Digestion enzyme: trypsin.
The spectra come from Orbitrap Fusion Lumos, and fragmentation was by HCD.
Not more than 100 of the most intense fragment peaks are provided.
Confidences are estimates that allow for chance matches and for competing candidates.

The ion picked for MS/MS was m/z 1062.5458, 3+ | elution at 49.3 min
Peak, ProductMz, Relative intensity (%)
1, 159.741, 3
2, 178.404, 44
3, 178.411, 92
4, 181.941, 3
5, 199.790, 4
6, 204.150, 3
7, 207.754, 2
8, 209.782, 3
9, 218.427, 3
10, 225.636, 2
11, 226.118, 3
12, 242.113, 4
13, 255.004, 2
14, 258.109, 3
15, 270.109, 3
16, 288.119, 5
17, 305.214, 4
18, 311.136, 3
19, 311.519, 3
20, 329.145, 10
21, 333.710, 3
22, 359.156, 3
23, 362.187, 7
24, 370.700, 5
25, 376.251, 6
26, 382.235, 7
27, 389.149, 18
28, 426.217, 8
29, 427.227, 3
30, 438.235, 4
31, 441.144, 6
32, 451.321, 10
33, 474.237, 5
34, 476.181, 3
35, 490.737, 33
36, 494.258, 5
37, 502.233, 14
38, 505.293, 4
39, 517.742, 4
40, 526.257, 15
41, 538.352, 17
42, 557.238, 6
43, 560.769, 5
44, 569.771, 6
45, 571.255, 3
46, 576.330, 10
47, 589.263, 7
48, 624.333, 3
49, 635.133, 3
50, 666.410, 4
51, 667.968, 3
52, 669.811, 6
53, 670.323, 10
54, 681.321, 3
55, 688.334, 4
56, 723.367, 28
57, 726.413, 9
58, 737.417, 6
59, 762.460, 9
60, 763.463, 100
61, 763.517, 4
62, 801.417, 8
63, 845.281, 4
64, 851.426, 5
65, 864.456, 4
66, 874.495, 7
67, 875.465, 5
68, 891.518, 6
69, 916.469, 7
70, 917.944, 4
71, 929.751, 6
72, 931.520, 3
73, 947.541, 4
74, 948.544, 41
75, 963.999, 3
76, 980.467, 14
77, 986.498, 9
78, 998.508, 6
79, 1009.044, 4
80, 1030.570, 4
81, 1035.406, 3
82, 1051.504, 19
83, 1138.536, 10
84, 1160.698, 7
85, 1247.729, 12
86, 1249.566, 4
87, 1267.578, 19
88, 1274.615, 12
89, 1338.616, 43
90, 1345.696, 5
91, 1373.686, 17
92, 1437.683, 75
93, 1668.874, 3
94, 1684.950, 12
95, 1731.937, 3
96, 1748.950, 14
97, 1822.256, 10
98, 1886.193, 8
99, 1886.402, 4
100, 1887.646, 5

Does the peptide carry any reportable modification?
Affirmative: a TMTpro tag on the N-terminus, oxidation on M4, oxidation on M15 and a TMTpro tag on K25.

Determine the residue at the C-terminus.
K (lysine).

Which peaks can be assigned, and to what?
451.321 is y1+ +K(tmtpro), 538.352 is y2+ +S, 666.410 is y3+ +Q, 333.710 is y3++, 763.463 is y4+ +P, 382.235 is y4++, 891.518 is y5+ +Q, 948.544 is y6+ +G, 1160.698 is y8+ +VL, 1247.729 is y9+ +S, 1748.950 is y14+, 376.251 is b1+ +(tmtpro)-A, 505.293 is b2+ +E, 576.330 is b3+ +A, 723.367 is b4+ +M(ox), 851.426 is b5+ +Q, 980.467 is b6+ +E, 1051.504 is b7+ +A, 1138.536 is b8+ +S, 1267.578 is b9+ +E, 1338.616 is b10+ +A, 1437.683 is b11+ +V, 874.495 is y5-NH3+, 931.520 is y6-NH3+, 1684.950 is y14-CH4SO+, 1731.937 is y14-NH3+, 916.469 is b6-CH4SO+, 1249.566 is b9-H2O+, 1274.615 is b10-CH4SO+, 1373.686 is b11-CH4SO+, 226.118 is int QP, 242.113 is int PSG, 258.109 is int QE, 270.109 is int EAS-H2O, 288.119 is int EAS, 311.136 is int QEA-H2O, 329.145 is int QEA, 359.156 is int ASEA, 389.149 is int PSGM(ox), 476.181 is int EAM(ox)Q, 502.233 is int PSGM(ox)L, 589.263 is int PSGM(ox)LS, 305.214 is cleaved tag

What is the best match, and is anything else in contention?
{"(tmtpro)-AEAM(ox)QEASEAVPSGM(ox)LSVLGQPQSK(tmtpro)": "99%"}

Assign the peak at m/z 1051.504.
The ion b7+ gives the peak at m/z 1051.504; it corresponds to the first 7 residues (AEAMQEA), charge 1+.

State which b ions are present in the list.
b1, b2, b3, b4, b5, b6, b7, b8, b9, b10 and b11.

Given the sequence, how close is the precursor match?
That is an error of -2.7 ppm, since the calculated m/z is 1062.5486.